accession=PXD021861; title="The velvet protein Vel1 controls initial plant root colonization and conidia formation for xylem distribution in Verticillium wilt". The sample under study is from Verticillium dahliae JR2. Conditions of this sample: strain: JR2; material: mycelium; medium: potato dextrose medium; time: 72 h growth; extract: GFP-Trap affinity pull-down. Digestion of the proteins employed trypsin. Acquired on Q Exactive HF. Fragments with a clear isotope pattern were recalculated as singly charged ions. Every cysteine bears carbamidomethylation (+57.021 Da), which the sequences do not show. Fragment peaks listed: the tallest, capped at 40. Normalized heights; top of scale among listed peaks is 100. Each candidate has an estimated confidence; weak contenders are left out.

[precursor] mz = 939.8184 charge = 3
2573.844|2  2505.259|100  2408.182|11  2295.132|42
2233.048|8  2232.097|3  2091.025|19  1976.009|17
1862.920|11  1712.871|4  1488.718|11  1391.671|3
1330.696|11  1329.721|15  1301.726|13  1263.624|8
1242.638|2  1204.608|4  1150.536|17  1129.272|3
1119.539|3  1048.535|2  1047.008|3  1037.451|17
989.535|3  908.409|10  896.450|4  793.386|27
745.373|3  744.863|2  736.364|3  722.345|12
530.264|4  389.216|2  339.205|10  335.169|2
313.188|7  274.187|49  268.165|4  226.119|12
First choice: none found
Observed mass: 2816.433 Da